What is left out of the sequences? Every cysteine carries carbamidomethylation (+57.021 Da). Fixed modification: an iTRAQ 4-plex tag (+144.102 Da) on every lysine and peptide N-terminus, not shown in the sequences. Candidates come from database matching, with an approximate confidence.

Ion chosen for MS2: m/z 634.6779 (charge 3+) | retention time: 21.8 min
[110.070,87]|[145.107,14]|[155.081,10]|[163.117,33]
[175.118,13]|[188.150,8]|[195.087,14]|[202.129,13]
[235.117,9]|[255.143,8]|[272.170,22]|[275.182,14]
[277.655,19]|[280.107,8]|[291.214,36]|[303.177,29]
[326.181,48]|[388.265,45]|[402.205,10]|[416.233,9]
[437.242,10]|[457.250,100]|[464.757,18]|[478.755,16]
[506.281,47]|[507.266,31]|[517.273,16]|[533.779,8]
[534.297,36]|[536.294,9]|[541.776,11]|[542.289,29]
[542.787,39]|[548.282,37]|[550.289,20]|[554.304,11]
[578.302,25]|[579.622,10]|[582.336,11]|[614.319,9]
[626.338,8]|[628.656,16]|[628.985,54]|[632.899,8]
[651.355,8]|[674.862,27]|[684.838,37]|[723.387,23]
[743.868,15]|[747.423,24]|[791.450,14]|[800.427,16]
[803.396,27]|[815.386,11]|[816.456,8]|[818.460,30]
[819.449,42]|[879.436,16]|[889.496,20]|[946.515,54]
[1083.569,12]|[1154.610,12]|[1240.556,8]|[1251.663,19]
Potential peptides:
1. GTPGPPPAHGAALQPHPR, probability 99%
Chemical formula: C82[13C]3H132N27[15N]O22
Monoisotopic mass: 1901.0142 Da
Share of listed intensity explained: 60%
Bonds covered: 14 of 17
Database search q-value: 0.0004
From protein: Thyroid receptor-interacting protein 6 (TRIP6, Q15654)
Location: 26-43
Organism: Homo sapiens
Order taken from the database: P3-G4, L13-Q14, P15-H16
Peak labels:
| m/z | ion |
|---|---|
| 110.070 | immonium H |
| 145.107 | whole tag |
| 155.081 | int(PG) |
| 175.118 | y1 |
| 195.087 | int(HG) |
| 202.129 | b1 |
| 235.117 | int(PH) |
| 255.143 | y2-NH3 |
| 272.170 | y2 |
| 275.182 | a2 |
| 303.177 | b2 |
| 457.250 | b4 |
| 478.755 | b9++ |
| 506.281 | y4 |
| 507.266 | b10++ |
| 517.273 | int(PGPPPA) |
| 533.779 | b11-H2O++ |
| 536.294 | b5-H2O |
| 542.289 | y10++ |
| 542.787 | b11++ |
| 554.304 | b5 |
| 578.302 | b12++ |
| 626.338 | y12++ |
| 651.355 | b6 |
| 674.862 | y13++ |
| 723.387 | y14++ |
| 747.423 | y6 |
| 791.450 | a8 |
| 800.427 | y16++ |
| 818.460 | y7 |
| 819.449 | b8 |
| 889.496 | y8 |
| 946.515 | y9 |
| 1083.569 | y10 |
| 1154.610 | y11 |
| 1251.663 | y12 |

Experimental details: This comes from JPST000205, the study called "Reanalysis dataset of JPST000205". The sample originates from Homo sapiens. Quantitative proteomics comparing a metastatic clone of the colorectal cancer cell line HCT116 with its non-metastatic parent clone. Samples were iTRAQ 4-plex labelled (metastatic: 116/117. Recorded for this sample: strain: HCT116; material: cells; health: colorectal cancer; itraq mix: metastatic clone (116, 117) vs non-metastatic parent clone (114, 115). Enzymatic digestion was performed using trypsin. The measurements were made on LTQ Orbitrap Velos.